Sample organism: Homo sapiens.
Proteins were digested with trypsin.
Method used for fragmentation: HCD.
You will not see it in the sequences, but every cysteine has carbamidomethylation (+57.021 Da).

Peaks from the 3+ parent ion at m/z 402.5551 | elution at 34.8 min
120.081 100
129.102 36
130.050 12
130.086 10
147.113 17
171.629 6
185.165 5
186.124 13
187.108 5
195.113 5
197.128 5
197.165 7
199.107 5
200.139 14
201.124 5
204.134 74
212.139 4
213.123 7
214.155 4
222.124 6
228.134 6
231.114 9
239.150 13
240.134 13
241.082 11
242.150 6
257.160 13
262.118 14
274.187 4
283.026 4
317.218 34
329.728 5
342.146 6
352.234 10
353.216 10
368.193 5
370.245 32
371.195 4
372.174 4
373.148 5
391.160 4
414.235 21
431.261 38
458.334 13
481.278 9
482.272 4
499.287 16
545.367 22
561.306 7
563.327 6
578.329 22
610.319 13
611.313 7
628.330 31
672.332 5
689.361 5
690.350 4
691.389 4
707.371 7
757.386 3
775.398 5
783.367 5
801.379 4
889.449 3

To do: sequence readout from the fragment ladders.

A neutral mass of 1204.643 Da follows from the precursor at m/z 402.5551 with charge 3+.

y ladder, read from the C-terminal end, beginning with water plus a proton (19.018):
y1 147.113: +128.095 = K
y2 204.134: +57.021 = G
y3 317.218: +113.084 = L/I
y4 431.261: +114.043 = N
y5 578.329: +147.068 = F
y6 707.371: +129.042 = E
Remainder from the last y ion to MH+: 498.28 = a gap of unknown composition

From the N-terminus, the b series, with one proton (1.007) as its origin:
b2 257.160: +256.153 = a gap that could be K + Q
b3 370.245: +113.085 = L/I
b4 499.287: +129.042 = E
b5 628.330: +129.043 = E
b6 775.398: +147.068 = F
b7 889.449: +114.051 = N
The gap from the last b ion to the whole peptide (MH+, less water) is 298.19, which corresponds to a gap of unknown composition

Sequence with mass gaps: [gap 256.153]LEEFNLGK. Any L could be I.

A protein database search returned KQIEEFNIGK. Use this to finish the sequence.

256.153 = KQ (calculated 256.154)
The whole peptide comes to 1204.645 Da, against 1204.643 measured.

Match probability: 0.99
Assignments: 120.081 = b(2)-18^2 | 129.102 = y(1)-18 | 130.086 = y(1)-17 | 147.113 = y(1) | 186.124 = y(2)-18 | 187.108 = y(2)-17 | 200.139 = int(NI-28) | 204.134 = y(2) | 214.155 = int(QI-28) | 228.134 = int(NI) | 239.150 = b(2)-18 | 240.134 = b(2)-17 | 242.150 = int(QI) | 257.160 = b(2) | 262.118 = int(FN) | 317.218 = y(3) | 352.234 = b(3)-18 | 353.216 = b(3)-17 | 370.245 = b(3) | 371.195 = int(QIE) | 372.174 = int(IEE) | 373.148 = int(EFN-18) | 391.160 = int(EFN) | 414.235 = y(4)-17 | 431.261 = y(4) | 481.278 = b(4)-18 | 499.287 = b(4) | 561.306 = y(5)-17 | 578.329 = y(5) | 610.319 = b(5)-18 | 628.330 = b(5) | 689.361 = y(6)-18 | 690.350 = y(6)-17 | 707.371 = y(6) | 757.386 = b(6)-18 | 775.398 = b(6) | 889.449 = b(7)